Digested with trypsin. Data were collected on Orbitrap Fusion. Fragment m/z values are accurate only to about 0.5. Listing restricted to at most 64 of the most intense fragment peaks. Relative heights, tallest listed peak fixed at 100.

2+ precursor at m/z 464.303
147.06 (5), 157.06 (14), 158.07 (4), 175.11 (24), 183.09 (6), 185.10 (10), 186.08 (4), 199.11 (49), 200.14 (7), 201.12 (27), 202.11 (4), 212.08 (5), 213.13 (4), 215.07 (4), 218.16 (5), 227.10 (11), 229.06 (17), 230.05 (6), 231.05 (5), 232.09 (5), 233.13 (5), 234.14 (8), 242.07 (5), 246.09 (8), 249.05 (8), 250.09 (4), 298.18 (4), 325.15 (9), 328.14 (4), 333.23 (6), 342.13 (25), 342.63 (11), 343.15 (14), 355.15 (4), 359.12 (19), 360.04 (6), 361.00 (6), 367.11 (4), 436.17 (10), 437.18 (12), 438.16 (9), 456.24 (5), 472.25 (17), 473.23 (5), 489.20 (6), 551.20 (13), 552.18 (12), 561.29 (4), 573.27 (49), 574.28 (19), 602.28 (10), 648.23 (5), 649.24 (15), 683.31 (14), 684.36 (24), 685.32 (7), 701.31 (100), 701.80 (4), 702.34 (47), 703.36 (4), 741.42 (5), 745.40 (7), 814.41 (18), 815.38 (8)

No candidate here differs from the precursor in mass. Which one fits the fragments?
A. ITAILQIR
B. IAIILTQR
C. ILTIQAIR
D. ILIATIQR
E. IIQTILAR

IIQTILAR (E).

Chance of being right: 0.99
Identified fragments: {"157.06": "y_1-H2O", "175.11": "y_1", "199.11": "a_2", "227.10": "b_2", "229.06": "y_2-NH3", "246.09": "y_2", "342.13": "y_3-NH3 or y_6-H2O++", "355.15": "b_3", "359.12": "y_3", "360.04": "y_3 iso1", "456.24": "b_4", "472.25": "y_4", "473.23": "y_4 iso1", "551.20": "b_5-H2O", "573.27": "y_5", "574.28": "y_5 iso1", "683.31": "y_6-H2O", "684.36": "y_6-NH3", "685.32": "y_6-NH3 iso1", "701.31": "y_6", "814.41": "y_7", "815.38": "y_7 iso1"}